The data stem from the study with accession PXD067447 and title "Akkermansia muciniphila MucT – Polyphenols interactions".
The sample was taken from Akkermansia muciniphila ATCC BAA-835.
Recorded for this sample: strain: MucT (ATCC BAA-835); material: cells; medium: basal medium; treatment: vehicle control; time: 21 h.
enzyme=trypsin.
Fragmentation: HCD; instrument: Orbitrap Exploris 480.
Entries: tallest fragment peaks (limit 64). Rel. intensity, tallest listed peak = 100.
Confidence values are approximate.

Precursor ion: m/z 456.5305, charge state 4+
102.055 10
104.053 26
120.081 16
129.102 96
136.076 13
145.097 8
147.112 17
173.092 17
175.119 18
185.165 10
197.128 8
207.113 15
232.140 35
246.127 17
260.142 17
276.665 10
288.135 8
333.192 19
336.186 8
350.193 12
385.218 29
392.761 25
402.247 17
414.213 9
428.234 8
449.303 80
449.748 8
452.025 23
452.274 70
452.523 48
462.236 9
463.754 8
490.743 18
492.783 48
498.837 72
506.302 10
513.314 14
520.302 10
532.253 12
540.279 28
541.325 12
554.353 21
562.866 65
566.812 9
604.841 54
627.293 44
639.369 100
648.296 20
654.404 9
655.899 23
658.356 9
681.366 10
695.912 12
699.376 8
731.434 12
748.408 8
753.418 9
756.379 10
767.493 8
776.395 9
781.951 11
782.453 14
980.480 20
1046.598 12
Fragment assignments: 102.055 (immonium E), 175.119 (y1+), 276.665 (b5-H2O++), 350.193 (b6++), 385.218 (b3+), 392.761 (y6++), 428.234 (y3-NH3+), 449.303 (y7++), 452.025 (precursor-H2O++++), 452.274 (precursor-NH3++++), 452.523 (precursor-NH3++++ isotope), 463.754 (b8++), 498.837 (y8++), 513.314 (b4+), 520.302 (b9++), 541.325 (y4-NH3+), 554.353 (y9-NH3++), 562.866 (y9++), 654.404 (y5-NH3+), 655.899 (y11++), 681.366 (b6-H2O+), 699.376 (b6+), 767.493 (y6-NH3+)
Rank 1: RLDKGEQVILLLNRR
Match probability: 0.99
Elemental formula: C79H143N27O22
Precursor mass error: +1.5 ppm
Intensity explained: 41%
Backbone bonds with an ion: 7 of 14
Protein match: Replication restart protein PriA (priA, B2ULA1)
Protein positions: 424-438
Taxon: Akkermansia muciniphila
Neutral mass: 1822.093 Da